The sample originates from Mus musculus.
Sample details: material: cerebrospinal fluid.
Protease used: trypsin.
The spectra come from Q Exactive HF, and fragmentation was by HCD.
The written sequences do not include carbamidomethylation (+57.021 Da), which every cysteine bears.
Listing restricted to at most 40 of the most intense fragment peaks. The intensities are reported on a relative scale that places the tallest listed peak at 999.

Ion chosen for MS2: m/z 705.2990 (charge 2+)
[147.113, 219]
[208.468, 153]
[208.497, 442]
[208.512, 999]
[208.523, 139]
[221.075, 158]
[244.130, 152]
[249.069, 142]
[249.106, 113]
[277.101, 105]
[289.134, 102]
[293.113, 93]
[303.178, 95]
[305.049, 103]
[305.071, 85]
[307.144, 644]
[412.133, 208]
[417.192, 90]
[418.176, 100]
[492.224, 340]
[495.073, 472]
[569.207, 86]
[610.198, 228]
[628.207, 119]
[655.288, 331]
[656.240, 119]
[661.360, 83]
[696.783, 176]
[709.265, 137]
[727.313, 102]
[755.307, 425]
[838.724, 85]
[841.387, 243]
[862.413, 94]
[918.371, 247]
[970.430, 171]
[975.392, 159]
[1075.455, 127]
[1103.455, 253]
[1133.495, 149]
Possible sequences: unknown
Measured neutral mass: 1408.583 Da